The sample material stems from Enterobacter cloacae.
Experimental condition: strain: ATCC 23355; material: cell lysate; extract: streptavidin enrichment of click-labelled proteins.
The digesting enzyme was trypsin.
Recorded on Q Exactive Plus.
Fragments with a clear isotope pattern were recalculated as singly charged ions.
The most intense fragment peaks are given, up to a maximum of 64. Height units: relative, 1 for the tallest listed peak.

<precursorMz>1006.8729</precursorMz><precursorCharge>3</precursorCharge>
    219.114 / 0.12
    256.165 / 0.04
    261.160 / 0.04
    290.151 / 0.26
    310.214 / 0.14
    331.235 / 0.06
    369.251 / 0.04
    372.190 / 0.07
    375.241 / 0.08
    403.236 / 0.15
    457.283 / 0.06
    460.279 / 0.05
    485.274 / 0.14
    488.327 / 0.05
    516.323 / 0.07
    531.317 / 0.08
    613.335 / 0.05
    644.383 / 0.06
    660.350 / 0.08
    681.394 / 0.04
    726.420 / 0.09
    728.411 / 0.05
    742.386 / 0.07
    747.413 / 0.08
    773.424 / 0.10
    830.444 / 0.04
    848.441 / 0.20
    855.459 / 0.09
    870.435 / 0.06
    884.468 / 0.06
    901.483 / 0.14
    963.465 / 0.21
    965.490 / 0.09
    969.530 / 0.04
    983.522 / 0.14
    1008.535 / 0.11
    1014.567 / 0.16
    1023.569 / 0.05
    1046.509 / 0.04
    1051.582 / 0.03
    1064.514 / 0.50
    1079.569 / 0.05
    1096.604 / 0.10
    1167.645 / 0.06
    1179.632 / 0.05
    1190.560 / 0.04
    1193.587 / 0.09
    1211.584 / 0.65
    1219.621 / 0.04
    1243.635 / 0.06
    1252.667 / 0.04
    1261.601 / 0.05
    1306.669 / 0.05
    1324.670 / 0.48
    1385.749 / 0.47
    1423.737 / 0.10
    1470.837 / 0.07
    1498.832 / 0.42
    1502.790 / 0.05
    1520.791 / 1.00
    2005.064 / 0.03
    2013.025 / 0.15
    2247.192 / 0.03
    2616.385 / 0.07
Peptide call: FAALLQEGAIKQDIPVLFTDSTEAEAIK
Reliability: near certain
Elemental formula: C137H220N32O44
Theoretical neutral mass: 3017.5961 Da
Explained intensity: 78%
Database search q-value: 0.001
From protein: UDP-glucose 6-dehydrogenase (ugd, A0A7H8UG15)
Position in protein: 170-197
Organism: Enterobacter cloacae
Residues the ladder does not order: F1-A2, K11-D13, S21-E23, A26-K28
Identified fragments: b2 219.114, AAL internal 256.165, LF internal 261.160, b3 290.151, IPV internal 310.214, y3 331.235, AALL internal 369.251, KQD internal 372.190, a4 375.241, b4 403.236, PVLF internal 457.283, y4 460.279, IKQD internal 485.274, a5 488.327, b5 516.323, y5 531.317, b6 644.383, b7 773.424, b8 830.444, y8 848.441, b9 901.483, y9 963.465, b10 1014.567, y10-H2O 1046.509, y10 1064.514, y11 1211.584, y23-NH3++ 1243.635, y12-H2O 1306.669, y12 1324.670, b13 1385.749, y13 1423.737, a14 1470.837, b14 1498.832, y14-H2O 1502.790, y14 1520.791, y18 2005.064, y24 2616.385